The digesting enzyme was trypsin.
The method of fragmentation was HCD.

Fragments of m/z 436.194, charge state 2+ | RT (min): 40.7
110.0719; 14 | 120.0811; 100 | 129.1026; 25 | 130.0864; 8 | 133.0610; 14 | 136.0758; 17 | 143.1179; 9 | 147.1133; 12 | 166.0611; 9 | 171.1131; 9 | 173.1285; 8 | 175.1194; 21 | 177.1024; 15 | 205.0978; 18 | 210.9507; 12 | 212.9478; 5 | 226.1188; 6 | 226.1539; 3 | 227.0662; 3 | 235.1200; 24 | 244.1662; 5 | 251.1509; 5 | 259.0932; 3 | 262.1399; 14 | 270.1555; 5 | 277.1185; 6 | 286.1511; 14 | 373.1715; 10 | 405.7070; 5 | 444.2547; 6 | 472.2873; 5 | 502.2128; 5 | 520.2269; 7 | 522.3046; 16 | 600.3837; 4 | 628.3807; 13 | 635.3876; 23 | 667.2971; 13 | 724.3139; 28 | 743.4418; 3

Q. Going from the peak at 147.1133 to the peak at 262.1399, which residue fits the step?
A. The residue mass of asparagine (N) with deamidation is 115.0269, which matches the gap of 115.0266.

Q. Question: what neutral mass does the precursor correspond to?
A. The m/z less the proton mass (1.00728), all multiplied by 2, is 870.373 Da.

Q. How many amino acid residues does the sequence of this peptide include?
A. The peptide has 7 residues.

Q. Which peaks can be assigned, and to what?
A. 147.1133 y1 +K | 262.1399 y2 +N[Deamidated] | 520.2269 y4 +EE | 667.2971 y5 +F | 724.3139 y6 +G | 205.0978 b2 +FG | 129.1026 y1-H2O | 130.0864 y1-NH3 | 373.1715 y3-H2O | 502.2128 y4-H2O | 177.1024 a2 | 259.0932 int EE | 277.1185 int FE | 120.0811 imm. F

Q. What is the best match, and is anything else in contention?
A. FGFEEN[Deamidated]K
How sure: almost certain

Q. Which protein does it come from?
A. Meiotic nuclear division protein 1 homolog (MND1, Q9BWT6), residues 184 to 190 (not unique: other genes encoding it, 1).

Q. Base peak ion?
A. The annotation at m/z 120.0811 is imm. F, which stands for the immonium ion of phenylalanine.

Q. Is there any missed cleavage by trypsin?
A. No missed cleavages.